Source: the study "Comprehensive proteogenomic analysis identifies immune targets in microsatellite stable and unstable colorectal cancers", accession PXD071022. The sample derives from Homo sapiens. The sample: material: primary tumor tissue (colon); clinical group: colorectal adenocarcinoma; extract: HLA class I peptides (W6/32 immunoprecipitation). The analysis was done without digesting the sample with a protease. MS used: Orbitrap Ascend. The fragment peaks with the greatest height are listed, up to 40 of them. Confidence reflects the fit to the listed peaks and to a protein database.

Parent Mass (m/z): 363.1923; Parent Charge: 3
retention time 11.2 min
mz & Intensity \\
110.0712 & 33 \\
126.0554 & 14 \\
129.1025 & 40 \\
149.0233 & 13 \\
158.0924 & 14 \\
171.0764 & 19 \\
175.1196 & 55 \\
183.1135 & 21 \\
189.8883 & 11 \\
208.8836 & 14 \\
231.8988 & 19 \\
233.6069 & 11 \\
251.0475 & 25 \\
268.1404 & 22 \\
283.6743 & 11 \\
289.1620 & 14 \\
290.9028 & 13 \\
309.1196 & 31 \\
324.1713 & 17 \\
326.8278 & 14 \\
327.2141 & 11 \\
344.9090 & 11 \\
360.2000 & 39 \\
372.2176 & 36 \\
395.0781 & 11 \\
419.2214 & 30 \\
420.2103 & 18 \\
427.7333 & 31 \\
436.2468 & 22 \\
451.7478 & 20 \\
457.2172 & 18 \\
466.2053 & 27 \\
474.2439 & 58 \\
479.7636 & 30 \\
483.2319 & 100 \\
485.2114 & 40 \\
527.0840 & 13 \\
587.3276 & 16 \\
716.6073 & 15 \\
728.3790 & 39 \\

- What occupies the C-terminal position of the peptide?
  R = arginine.

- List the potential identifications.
  ESQRINANR 99%

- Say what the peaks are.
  {"158.09": "y1-NH3", "175.12": "y1", "289.16": "y2", "360.20": "y3", "372.22": "y6 2+", "427.73": "y7-NH3 2+", "436.25": "y7 2+", "457.22": "y4-NH3", "474.24": "y4", "479.76": "y8 2+", "483.23": "b4-H2O", "587.33": "y5"}

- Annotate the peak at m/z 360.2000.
  What appears at m/z 360.2000 is y3, namely the last 3 residues (ANR), charge 1+.